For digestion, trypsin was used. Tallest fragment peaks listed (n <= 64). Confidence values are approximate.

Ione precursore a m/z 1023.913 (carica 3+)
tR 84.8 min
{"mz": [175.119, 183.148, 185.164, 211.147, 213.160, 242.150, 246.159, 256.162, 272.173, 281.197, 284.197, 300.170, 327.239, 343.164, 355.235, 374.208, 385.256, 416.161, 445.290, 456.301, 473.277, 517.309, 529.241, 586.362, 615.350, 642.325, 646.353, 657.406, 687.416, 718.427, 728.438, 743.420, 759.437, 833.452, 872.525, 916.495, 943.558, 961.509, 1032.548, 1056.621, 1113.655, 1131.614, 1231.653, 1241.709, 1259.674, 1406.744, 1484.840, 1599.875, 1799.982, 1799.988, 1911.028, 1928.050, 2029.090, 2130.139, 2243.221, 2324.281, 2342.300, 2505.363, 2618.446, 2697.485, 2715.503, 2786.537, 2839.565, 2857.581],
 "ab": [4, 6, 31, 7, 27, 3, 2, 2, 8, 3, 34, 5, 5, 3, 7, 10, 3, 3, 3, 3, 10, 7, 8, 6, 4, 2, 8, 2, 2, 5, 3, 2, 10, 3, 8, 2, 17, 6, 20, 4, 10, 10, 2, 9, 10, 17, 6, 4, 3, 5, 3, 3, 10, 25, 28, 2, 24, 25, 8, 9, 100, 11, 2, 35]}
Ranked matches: {"LVAAPLYVITTQSLDKDQGIALLESAIAR": "near certain"}
Monoisotopic mass: 3068.7122 Da
Bonds covered: 22 of 28
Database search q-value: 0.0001
Residues whose order the peaks leave open: L1-V2, S13-L14, K16-D17, G19-I20, S25-I27
Marked peaks: y1 = 175.119 | a2 = 185.164 | b2 = 213.160 | internal VAA = 242.150 | y2 = 246.159 | b3 = 284.197 | a4 = 327.239 | b4 = 355.235 | internal PLY = 374.208 | internal PLYV = 473.277 | y5 = 517.309 | internal PLYVI = 586.362 | y6 = 646.353 | b7 = 728.438 | y7 = 759.437 | y8 = 872.525 | y9 = 943.558 | y11 = 1113.655 | y12 = 1241.709 | y14 = 1484.840 | y15 = 1599.875 | y17 = 1799.988 | y18-NH3 = 1911.028 | y18 = 1928.050 | y19 = 2029.090 | y20 = 2130.139 | y21 = 2243.221 | y22-H2O = 2324.281 | y22 = 2342.300 | y23 = 2505.363 | y24 = 2618.446 | y25-H2O = 2697.485 | y25 = 2715.503 | y26 = 2786.537 | y27-H2O = 2839.565 | y27 = 2857.581